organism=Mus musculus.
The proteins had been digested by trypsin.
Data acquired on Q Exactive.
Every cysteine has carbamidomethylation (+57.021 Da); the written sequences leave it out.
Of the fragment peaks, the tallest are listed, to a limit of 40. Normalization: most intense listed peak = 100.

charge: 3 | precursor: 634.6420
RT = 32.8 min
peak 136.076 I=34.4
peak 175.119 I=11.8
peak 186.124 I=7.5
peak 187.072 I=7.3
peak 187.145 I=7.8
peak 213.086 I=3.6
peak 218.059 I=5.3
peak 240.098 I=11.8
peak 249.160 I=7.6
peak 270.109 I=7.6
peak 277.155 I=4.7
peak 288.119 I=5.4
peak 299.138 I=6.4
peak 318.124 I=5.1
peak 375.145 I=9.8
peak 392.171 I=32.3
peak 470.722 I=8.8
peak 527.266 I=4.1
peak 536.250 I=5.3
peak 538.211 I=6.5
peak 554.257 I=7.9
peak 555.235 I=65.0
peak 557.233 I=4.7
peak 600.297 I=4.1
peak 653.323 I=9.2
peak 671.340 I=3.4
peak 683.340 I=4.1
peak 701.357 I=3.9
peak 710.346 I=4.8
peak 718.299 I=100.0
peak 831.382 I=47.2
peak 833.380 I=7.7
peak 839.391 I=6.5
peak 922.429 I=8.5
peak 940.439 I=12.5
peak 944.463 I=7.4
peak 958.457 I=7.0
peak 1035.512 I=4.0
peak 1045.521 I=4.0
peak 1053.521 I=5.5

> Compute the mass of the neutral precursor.
Result 1900.904 Da; calc: (m/z − 1.00728) × 3.

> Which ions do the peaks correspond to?
y1 +R	175.12
y3 +GC	392.17
y4 +Y	555.24
y5 +Y	718.30
y6 +L	831.38
y7 +L	944.46
y8 +T	1045.52
b6	671.34
b9 +GET	958.46
y2-NH3	318.12
y3-NH3	375.15
y4-NH3	538.21
b2-H2O	240.10
b5-H2O	554.26
b6-H2O	653.32
b7-H2O	710.35
b8-H2O	839.39
b9-H2O	940.44
b9-H2O 2+	470.72
b10-H2O	1053.52
b10-H2O 2+	527.27
int. GK	186.12
int. GE	187.07
int. GC	218.06
int. LY-CO	249.16
int. GET-H2O	270.11
int. LY	277.16
int. GET	288.12
Imm-Y	136.08

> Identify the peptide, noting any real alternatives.
EQGKEVGETLLYYGCR
Match confidence: 0.99
Other contenders: -

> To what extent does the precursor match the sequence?
Computed m/z 634.6402, giving +2.8 ppm error.

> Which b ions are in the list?
b6 and b9.